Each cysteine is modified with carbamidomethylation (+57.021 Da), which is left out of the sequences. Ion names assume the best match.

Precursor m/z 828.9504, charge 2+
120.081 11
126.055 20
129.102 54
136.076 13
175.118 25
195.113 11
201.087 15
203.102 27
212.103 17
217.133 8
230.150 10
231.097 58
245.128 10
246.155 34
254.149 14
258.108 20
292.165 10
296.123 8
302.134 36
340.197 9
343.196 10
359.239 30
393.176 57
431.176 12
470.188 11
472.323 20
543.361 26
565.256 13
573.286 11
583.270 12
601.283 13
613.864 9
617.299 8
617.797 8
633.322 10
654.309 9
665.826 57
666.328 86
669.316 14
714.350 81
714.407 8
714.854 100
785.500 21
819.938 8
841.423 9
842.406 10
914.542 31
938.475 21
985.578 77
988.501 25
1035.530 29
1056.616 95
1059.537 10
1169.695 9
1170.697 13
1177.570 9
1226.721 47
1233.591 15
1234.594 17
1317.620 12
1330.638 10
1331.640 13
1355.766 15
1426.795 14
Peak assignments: 175.118 y1+, 246.155 y2+, 359.239 y3+, 472.323 y4+, 543.361 y5+, 785.500 y6+, 914.542 y7+, 985.578 y8+, 1056.616 y9+, 1169.695 y10+, 1226.721 y11+, 613.864 y11++, 1355.766 y12+, 1426.795 y13+, 231.097 b2+, 302.134 b3+, 431.176 b4+, 601.283 b6+, 470.188 b5-H2O+, 583.270 b6-H2O+, 654.309 b7-H2O+, 203.102 a2+, 573.286 a6+, 819.938 precursor-H2O++, 201.087 EA internal, 258.108 AEG internal, 1170.697 y10+ M+1
Peptide: TEAEGLAAEK[GG]ALLAR 99%
Theoretical neutral mass: 1655.8842 Da
Precursor mass error: +1.2 ppm
Organism: Phaffia rhodozyma

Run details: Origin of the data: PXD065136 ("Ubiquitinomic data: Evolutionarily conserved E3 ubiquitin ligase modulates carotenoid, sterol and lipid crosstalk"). The sample originates from Phaffia rhodozyma. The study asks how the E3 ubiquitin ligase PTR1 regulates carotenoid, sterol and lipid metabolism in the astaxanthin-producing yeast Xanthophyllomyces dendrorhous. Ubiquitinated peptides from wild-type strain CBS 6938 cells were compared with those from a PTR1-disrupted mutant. Conditions of this sample: strain: CBS 6938; material: cells; time: 12 h culture; extract: K-ε-GG ubiquitin remnant peptide enrichment. Digestion: trypsin. MS/MS on Q Exactive HF-X, fragmentation by HCD.